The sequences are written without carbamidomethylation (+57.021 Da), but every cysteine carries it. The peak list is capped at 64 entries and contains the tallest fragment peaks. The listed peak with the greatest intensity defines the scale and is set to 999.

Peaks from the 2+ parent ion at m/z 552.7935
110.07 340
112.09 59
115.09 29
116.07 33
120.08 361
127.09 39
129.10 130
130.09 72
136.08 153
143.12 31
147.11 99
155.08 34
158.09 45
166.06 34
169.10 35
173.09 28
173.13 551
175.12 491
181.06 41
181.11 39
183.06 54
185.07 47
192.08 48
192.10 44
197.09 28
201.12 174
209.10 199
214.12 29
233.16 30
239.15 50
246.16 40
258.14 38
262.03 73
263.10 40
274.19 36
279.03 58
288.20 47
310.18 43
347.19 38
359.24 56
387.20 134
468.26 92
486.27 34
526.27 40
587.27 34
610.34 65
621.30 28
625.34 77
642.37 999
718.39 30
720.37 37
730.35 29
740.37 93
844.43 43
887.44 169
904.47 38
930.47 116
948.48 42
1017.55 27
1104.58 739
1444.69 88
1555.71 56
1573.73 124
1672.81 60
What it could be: {"SLFDVRPDR": "near certain"}
PTMs: none | Intensity explained: 61% | Bond coverage: 5 of 8 | Order taken from the database: F3-D4, V5-R6, P7-D8
Matched peaks: R-NH3 immonium = 112.09, F immonium = 120.08, y1-NH3 = 158.09, a2 = 173.13, y1 = 175.12, b2 = 201.12, int FD = 263.10, y3 = 387.20, int DVRP = 468.26, y4-NH3 = 526.27, y5-NH3 = 625.34, y5 = 642.37, b6 = 718.39, y6-NH3 = 740.37, y7-NH3 = 887.44, y7 = 904.47, b8 = 930.47, y8 = 1017.55, precursor = 1104.58

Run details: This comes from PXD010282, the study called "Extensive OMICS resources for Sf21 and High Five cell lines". The study's record names Spodoptera frugiperda and Trichoplusia ni. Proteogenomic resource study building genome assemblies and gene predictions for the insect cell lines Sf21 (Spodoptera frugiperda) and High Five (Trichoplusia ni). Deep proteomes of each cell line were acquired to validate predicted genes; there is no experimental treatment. Conditions of this sample: strain: Sf21; material: cells; extract: tryptic peptides, high pH reversed-phase prefractionated; method: MaxQuant Andromeda peak list, HCD FTMS. For digestion, trypsin was used. The software merged each recognised isotope cluster into one peak at charge 1.